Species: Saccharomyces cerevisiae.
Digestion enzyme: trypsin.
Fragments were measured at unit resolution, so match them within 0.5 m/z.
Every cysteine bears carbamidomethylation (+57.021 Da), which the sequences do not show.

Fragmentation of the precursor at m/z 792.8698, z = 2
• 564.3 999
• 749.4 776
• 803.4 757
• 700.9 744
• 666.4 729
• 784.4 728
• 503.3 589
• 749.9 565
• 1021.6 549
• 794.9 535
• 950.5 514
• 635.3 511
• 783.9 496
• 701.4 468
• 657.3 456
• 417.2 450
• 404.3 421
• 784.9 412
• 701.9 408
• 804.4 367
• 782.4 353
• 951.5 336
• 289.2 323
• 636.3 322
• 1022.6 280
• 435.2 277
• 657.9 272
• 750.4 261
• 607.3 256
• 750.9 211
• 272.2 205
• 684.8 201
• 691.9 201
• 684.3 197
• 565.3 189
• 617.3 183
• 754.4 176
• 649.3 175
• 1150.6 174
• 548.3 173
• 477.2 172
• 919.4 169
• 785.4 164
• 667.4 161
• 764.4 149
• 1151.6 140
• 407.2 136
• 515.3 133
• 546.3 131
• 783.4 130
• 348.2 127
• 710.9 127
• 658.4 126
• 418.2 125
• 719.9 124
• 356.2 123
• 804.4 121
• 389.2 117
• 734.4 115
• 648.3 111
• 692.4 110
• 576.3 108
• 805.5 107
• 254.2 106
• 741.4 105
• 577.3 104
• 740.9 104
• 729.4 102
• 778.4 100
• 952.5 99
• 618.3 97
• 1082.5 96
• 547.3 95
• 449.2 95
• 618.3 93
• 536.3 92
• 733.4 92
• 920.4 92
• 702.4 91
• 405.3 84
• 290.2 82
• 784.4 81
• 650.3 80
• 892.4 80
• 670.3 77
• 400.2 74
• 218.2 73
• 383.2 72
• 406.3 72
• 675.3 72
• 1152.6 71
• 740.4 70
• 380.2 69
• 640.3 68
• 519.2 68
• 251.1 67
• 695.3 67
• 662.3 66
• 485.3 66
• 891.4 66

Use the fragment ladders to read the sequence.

The neutral mass of the precursor (m/z 792.8698, 2+) is 1583.725 Da.

In the y series, reading runs from the C-terminus and begins at water plus a proton (19.018):
y2 218.2: +199.2 = a gap that could be A + K/Q
y3 289.2: +71.0 = A
y4 404.3: +115.1 = D
y5 503.3: +99.0 = V
y6 666.4: +163.1 = Y
y7 803.4: +137.0 = H
y8 950.5: +147.1 = F
y9 1021.6: +71.1 = A
y10 1150.6: +129.0 = E
Step from the final y ion to the whole peptide (MH+): 434.1 = a stretch that the mass alone does not identify

b series read N-terminus first; origin at a proton (1.007):
b(n) 272.2: +271.2 = a gap that could be D + R
b(n) 435.2: +163.0 = Y
b(n) 564.3: +129.1 = E
b(n) 635.3: +71.0 = A
b(n) 782.4: +147.1 = F
b(n) 919.4: +137.0 = H
b(n) 1082.5: +163.1 = Y

From these steps alone: [271.2 Da]YEAFHYVDA[199.2 Da].

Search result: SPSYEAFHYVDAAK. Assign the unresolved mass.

SPS weighs 271.117, for the gap of 271.2.
AK weighs 199.132, for the gap of 199.2.
Whole peptide: calculated 1583.726 Da, measured 1583.725.

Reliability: 99%
Ion assignments: y2 at 218.2 | y3 at 289.2 | y4 at 404.3 | y5 at 503.3 | y6 at 666.4 | y7 at 803.4 | y8 at 950.5 | y9 at 1021.6 | y10 at 1150.6 | y11^2 at 657.3 | y12^2 at 700.9 | y13^2 at 749.4 | b3 at 272.2 | b4 at 435.2 | b5 at 564.3 | b6 at 635.3 | b7 at 782.4 | b8 at 919.4 | b9 at 1082.5 | y5-18 at 485.3 | y13-18^2 at 740.4 | b3-18 at 254.2 | b4-18 at 417.2 | b5-18 at 546.3 | b6-18 at 617.3 | b7-18 at 764.4 | a4 at 407.2 | a5 at 536.3 | a6 at 607.3 | a7 at 754.4 | a8 at 891.4 | prec-18^2 at 783.9 | y4 isotope at 405.3 | b4-18 isotope at 418.2 | b5 isotope at 565.3 | b6-18 isotope at 618.3 | y6 isotope at 667.4 | b7 isotope at 783.4 | y7 isotope at 804.4 | b8 isotope at 920.4 | y8 isotope at 951.5 | y9 isotope at 1022.6 | y10 isotope at 1151.6